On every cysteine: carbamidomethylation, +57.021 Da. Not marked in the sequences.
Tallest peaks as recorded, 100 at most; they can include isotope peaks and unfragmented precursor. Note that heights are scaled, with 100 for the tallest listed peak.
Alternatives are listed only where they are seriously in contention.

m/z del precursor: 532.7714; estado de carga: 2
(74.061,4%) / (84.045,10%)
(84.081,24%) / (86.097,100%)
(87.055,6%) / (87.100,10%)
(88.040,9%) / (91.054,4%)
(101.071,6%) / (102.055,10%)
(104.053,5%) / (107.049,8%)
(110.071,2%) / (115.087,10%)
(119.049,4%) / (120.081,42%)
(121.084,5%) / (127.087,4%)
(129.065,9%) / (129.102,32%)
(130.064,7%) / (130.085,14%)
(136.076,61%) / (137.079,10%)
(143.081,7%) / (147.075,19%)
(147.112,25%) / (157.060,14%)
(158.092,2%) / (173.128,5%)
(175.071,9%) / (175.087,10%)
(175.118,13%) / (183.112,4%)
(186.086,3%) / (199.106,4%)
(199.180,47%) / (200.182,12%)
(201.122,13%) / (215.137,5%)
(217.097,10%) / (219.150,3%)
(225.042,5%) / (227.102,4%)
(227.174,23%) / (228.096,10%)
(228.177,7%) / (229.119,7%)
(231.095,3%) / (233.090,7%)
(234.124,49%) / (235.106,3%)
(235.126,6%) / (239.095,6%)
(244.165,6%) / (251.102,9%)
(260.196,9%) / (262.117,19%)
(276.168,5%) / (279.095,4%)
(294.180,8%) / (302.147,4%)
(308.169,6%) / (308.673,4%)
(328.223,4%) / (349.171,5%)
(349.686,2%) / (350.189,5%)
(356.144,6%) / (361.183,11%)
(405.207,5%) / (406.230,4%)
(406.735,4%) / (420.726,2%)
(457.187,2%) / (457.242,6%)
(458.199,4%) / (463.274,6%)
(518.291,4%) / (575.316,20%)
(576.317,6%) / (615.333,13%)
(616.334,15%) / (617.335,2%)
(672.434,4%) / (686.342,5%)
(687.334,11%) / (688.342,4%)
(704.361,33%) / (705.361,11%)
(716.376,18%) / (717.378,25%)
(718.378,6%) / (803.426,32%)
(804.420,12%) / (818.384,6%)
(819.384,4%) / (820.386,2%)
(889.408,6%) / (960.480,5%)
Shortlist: {"NFVEGITER": 0.99}
Share of listed intensity explained: 37%; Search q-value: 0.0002; Species: Saccharomyces cerevisiae; Observed mass: 1063.528 Da
Annotated peaks:
  74.061 imm T
  84.045 imm E-18
  86.097 imm L/I
  87.055 a1
  87.100 imm L/I iso1
  102.055 imm E
  120.081 imm F
  121.084 imm F iso1
  158.092 y1-17
  175.118 y1
  234.124 a2
  235.126 a2 iso1
  262.117 b2
  361.183 b3
  405.207 y3
  518.291 y4
  575.316 y5
  576.317 y5 iso1
  686.342 y6-18
  687.334 y6-17
  688.342 y6-17 iso1
  704.361 y6
  705.361 y6 iso1
  803.426 y7

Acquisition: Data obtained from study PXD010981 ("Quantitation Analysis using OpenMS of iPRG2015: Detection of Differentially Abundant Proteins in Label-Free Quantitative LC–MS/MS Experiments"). This sample is of Saccharomyces cerevisiae origin. Recorded for this sample: strain: S288c (ATCC 204508); material: tryptic digest of whole cells with spiked-in protein digests; spike-in mixture: sample 1. Enzyme used for proteolysis: trypsin. Spectra were recorded on Q Exactive using HCD fragmentation.